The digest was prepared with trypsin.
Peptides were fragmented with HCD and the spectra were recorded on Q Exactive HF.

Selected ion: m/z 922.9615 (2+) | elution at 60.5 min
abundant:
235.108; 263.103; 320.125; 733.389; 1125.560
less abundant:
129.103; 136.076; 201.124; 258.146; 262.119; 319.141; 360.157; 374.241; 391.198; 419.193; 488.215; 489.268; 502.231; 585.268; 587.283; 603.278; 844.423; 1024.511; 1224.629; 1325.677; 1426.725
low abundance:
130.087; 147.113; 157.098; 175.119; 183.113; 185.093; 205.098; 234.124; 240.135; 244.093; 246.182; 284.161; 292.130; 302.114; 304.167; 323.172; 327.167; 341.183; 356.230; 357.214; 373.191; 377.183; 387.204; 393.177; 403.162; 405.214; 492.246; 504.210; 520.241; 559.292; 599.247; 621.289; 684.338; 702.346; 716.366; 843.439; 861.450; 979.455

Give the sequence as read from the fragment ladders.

Neutral mass 1843.908 Da (precursor m/z 922.9615, 2+).

y series (read from the C-terminus; start 19.018, water plus a proton):
y1 147.113: +128.095 = K
y2 246.182: +99.069 = V
y3 374.241: +128.059 = Q
y4 489.268: +115.027 = D
y6 733.389: +244.121 = tentatively F + P, or L/I + M, order unknown
y7 861.450: +128.061 = Q
y8 1024.511: +163.061 = Y
y9 1125.560: +101.049 = T
y10 1224.629: +99.069 = V
y11 1325.677: +101.048 = T
y12 1426.725: +101.048 = T
What remains between the final y ion and the whole peptide (MH+)? 418.19 = a stretch of undetermined residues

b series | from N-terminus | start H+ (1.007):
b2 263.103: +262.096 = tentatively D + F, or M + M, order unknown
b3 320.125: +57.022 = G
b4 419.193: +99.068 = V
b5 520.241: +101.048 = T
b6 621.289: +101.048 = T

Result: [gap 262.096]GVTTVTYQ[gap 244.121]DQVK, incomplete where a mass is shown.

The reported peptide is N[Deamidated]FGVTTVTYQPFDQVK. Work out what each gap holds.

- N[Deamidated]F: calculated 262.095, observed 262.096
- PF: calculated 244.121, observed 244.121
The peptide's calculated mass is 1843.899 Da.

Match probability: 98%
Peak annotations:
129.103,y1-H2O
130.087,y1-NH3
136.076,imm(Y)
147.113,y1
157.098,GV internal
183.113,VT-H2O internal
201.124,VT internal
205.098,FG internal
235.108,a2
240.135,GVT-H2O internal
244.093,DQ internal
246.182,y2
258.146,GVT internal
263.103,b2
292.130,a3
302.114,b3-H2O
304.167,FGV internal
320.125,b3
356.230,y3-H2O
357.214,y3-NH3
360.157,PFD internal
374.241,y3
391.198,a4
393.177,TYQ internal
405.214,FGVT internal
419.193,b4
488.215,QPFD internal
489.268,y4
492.246,a5
502.231,b5-H2O
520.241,b5
587.283,PFDQV internal
603.278,b6-H2O
621.289,b6
702.346,b7-H2O
716.366,y6-NH3
733.389,y6
843.439,y7-H2O
844.423,y7-NH3
861.450,y7
1024.511,y8
1125.560,y9
1224.629,y10
1325.677,y11
1426.725,y12